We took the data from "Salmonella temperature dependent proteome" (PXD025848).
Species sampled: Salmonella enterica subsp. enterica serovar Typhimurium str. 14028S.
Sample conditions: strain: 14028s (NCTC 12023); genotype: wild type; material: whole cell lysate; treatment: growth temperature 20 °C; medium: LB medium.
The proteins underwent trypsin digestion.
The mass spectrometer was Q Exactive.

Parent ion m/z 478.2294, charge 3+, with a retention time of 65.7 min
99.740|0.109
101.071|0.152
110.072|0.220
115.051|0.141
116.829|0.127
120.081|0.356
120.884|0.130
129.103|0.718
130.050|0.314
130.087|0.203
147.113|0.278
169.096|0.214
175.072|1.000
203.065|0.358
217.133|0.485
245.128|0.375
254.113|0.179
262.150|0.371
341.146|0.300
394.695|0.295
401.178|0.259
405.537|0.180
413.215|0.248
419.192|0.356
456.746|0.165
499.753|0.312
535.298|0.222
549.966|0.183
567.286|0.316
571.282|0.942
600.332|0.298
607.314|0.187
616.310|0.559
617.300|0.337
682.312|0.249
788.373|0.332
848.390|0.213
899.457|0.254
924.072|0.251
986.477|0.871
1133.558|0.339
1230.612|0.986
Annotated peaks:
147.113 → y1 +K
413.215 → y3 +HE
571.282 → y5 +SA
899.457 → y8 +SLQ
1133.558 → y10 +FS
567.286 → y10 2+
1230.612 → y11 +P
203.065 → b2 +DS
129.103 → y1-H2O
130.087 → y1-NH3
682.312 → y6-NH3
175.072 → a2
217.133 → int PF-CO
245.128 → int PF
419.192 → int SPFS
101.071 → Q immonium
110.072 → H immonium
120.081 → F immonium
Putative peptide: DSPFSSLQSAHEK
Confidence: 99%
Elemental formula: C61H93N17O23
Calculated monoisotopic mass: 1431.6630 Da
Precursor mass error: +2.3 ppm
Share of listed intensity explained: 54%
Measured neutral mass: 1431.666 Da
Residues the ladder does not order: D1-S2, F4-S5, S6-Q8, S9-A10, H11-E12